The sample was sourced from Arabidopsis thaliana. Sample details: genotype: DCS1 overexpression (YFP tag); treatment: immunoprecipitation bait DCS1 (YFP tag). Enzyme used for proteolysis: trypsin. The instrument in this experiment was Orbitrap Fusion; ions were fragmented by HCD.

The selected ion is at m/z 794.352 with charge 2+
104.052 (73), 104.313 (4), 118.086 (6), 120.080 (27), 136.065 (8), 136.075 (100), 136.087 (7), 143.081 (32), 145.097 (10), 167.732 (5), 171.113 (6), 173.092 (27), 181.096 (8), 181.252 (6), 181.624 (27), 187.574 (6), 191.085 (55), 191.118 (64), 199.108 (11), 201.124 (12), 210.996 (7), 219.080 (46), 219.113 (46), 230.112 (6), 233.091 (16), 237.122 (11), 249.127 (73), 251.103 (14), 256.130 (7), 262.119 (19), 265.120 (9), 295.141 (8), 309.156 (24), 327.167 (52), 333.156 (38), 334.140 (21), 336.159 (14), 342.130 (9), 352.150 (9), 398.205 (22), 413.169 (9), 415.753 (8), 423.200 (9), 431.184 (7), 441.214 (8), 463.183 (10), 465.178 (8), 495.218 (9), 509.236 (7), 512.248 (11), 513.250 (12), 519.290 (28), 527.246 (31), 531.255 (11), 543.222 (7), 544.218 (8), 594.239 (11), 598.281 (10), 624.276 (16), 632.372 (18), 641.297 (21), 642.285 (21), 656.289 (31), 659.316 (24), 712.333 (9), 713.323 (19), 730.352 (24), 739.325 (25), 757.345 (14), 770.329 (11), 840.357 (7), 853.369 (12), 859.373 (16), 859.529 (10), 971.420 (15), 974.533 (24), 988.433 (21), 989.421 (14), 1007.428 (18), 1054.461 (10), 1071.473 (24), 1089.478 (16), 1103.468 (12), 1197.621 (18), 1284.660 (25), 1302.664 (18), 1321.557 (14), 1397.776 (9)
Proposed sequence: AFNPTQAEETYSMV - 0.99
Modified residues: none | Elemental formula: C69H102N16O25S | Monoisotopic mass: 1586.6923 Da | Share of listed intensity explained: 64% | Neutral mass: 1586.689 Da | Termini: one end was not made by the enzyme
Matched peaks: {"104.052": "imm M", "118.086": "y1", "120.080": "imm F", "136.075": "imm Y", "171.113": "internal-PT-CO", "181.096": "internal-PT-H2O", "191.085": "internal-SM-CO", "191.118": "a2", "199.108": "internal-PT", "219.080": "internal-SM", "219.113": "b2", "230.112": "internal-TQ", "233.091": "internal-YS-H2O", "237.122": "internal-TY-CO", "249.127": "y2", "251.103": "internal-YS", "262.119": "internal-FN", "265.120": "internal-TY", "309.156": "internal-PTQ-H2O", "327.167": "internal-PTQ", "333.156": "b3", "334.140": "internal-TYS-H2O", "336.159": "y3", "352.150": "internal-TYS", "398.205": "internal-PTQA", "513.250": "b5-H2O", "527.246": "internal-PTQAE", "531.255": "b5", "641.297": "b6-H2O", "642.285": "b6-NH3", "656.289": "internal-PTQAEE", "659.316": "b6", "712.333": "b7-H2O", "713.323": "b7-NH3", "730.352": "b7", "971.420": "b9-NH3", "988.433": "b9", "1071.473": "b10-H2O", "1089.478": "b10", "1321.557": "b12-H2O"}